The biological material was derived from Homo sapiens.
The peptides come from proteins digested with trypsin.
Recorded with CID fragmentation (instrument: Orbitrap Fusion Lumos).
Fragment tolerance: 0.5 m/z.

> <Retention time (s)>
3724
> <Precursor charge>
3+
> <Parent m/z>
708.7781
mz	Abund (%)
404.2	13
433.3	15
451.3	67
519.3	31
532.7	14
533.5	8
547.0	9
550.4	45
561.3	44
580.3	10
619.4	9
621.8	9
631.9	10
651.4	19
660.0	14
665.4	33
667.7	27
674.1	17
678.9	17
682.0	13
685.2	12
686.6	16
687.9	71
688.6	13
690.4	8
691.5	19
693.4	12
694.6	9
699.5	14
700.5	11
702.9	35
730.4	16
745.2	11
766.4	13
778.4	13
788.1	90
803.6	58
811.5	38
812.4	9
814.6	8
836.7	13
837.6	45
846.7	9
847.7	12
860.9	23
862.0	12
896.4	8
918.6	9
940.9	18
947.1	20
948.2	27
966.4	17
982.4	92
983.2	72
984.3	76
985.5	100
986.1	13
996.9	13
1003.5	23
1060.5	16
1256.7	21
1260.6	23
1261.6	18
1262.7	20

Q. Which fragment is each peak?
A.
- 451.3: y1
- 550.4: y2
- 665.4: y3
- 778.4: y4
- 1003.5: y6
- 1060.5: y7
- 803.6: y9²⁺
- 860.9: y10²⁺
- 404.2: b1
- 519.3: b2
- 561.3: b5²⁺
- 674.1: b7²⁺
- 730.4: b8²⁺
- 788.1: b9²⁺
- 837.6: b10²⁺
- 433.3: y1-H2O
- 702.9: precursor-H2O³⁺

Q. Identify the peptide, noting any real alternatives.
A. [TMTpro]-VDLK[TMTpro]GPQIDVK[TMTpro]
Confidence: very strong

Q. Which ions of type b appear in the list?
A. b1, b2, b5, b7, b8, b9 and b10.

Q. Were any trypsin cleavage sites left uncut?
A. Missed cleavage count: 1; located after K4.